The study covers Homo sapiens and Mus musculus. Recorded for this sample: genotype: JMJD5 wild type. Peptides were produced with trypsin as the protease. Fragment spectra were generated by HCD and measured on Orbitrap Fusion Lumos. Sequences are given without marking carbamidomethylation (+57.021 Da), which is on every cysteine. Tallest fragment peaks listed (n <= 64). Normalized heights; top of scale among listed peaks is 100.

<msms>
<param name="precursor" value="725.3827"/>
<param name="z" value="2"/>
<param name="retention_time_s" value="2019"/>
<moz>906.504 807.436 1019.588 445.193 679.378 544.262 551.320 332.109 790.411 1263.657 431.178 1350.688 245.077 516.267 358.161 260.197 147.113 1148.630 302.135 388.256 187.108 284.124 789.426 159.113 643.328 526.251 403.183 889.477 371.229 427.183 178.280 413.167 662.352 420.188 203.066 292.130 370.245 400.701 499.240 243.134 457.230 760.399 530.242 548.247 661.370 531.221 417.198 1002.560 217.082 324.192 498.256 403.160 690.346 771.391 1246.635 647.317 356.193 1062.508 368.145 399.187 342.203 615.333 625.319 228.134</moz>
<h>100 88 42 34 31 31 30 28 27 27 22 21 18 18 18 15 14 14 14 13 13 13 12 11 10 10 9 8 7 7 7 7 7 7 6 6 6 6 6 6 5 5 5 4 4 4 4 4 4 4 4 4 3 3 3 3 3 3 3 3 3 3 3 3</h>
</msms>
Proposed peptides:
1. VSDELVQQYQIK (prob. 70%)
2. VSDEIVQQYQIK (prob. 25%)
The sequence fits with Ile and with Leu.
Matched peaks, taking the likeliest candidate:
- y1, 147.113
- a2, 159.113
- b2, 187.108
- internal-SD, 203.066
- internal-DE-CO, 217.082
- internal-VQ, 228.134
- internal-EL, 243.134
- internal-DE, 245.077
- y2, 260.197
- b3-H2O, 284.124
- internal-QY, 292.130
- b3, 302.135
- internal-ELV-H2O, 324.192
- internal-SDE, 332.109
- internal-ELV, 342.203
- internal-VQQ, 356.193
- internal-DEL, 358.161
- y3-H2O, 370.245
- y3-NH3, 371.229
- y3, 388.256
- a4, 403.183
- b4-H2O, 413.167
- internal-QQY, 420.188
- b4, 431.178
- internal-SDEL, 445.193
- internal-DELV, 457.230
- a5, 516.267
- b5-H2O, 526.251
- b5, 544.262
- internal-QQYQ, 548.247
- y4, 551.320
- a6, 615.333
- b6-H2O, 625.319
- b6, 643.328
- y5-NH3, 662.352
- y5, 679.378
- b7, 771.391
- y6-NH3, 790.411
- y6, 807.436
- y7-NH3, 889.477
- y7, 906.504
- y8-NH3, 1002.560
- y8, 1019.588
- b9, 1062.508
- y9, 1148.630
- y10-NH3, 1246.635
- y10, 1263.657
- y11, 1350.688